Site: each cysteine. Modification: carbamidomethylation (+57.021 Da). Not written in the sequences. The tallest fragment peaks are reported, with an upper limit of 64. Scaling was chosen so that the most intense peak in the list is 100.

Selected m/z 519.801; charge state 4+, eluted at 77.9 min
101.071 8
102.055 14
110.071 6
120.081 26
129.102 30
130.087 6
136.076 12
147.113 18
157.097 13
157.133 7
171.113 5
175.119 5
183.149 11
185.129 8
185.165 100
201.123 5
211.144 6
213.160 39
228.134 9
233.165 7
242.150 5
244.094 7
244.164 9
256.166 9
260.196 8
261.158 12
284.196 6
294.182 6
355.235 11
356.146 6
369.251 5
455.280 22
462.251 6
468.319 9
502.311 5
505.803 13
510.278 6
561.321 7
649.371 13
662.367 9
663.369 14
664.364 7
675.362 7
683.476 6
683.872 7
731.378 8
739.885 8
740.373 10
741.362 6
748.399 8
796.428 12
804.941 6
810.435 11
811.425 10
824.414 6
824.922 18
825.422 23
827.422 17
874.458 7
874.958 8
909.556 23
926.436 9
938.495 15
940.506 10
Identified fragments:
y(1) +K: 147.113
y(2) +P: 244.164
y(8): 909.556
y(8)^2+: 455.280
y(9)^2+ +T: 505.803
y(12)^2+ +NNQ: 683.872
y(13)^2+ +E: 748.399
y(14)^2+ +L: 804.941
b(2) +IV: 213.160
b(3) +A: 284.196
b(4) +A: 355.235
b(5) +L: 468.319
y(1)-H2O: 129.102
y(1)-NH3: 130.087
y(10)-NH3^2+: 561.321
y(12)-NH3^2+: 675.362
y(13)-NH3^2+: 739.885
y(14)-NH3^2+: 796.428
a(2): 185.165
int(AL-CO): 157.133
int(VA): 171.113
int(IP-CO): 183.149
int(AL): 185.129
int(IP): 211.144
int(VAA): 242.150
int(EN): 244.094
int(AAL): 256.166
int(AALL): 369.251
imm Q: 101.071
imm E: 102.055
Proposed peptides:
* IVAALLENNQTPEGIRIPK (0.99)
Mods: none | Molecular formula: C92H158N26O28 | Share of listed intensity explained: 56% | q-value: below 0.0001 | Precursor neutral mass: 2075.175 Da | Order not fixed by the main ion series: I1-V2, N8-Q10, P12-I17

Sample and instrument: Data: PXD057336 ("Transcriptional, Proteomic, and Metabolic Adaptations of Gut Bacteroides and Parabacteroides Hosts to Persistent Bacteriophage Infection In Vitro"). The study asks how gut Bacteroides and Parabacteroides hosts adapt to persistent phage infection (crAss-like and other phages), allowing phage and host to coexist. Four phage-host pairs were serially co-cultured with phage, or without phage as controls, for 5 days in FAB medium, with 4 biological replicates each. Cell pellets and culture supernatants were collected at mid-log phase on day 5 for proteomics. The enzyme used for digestion was trypsin. Setup: Orbitrap Exploris 480, HCD.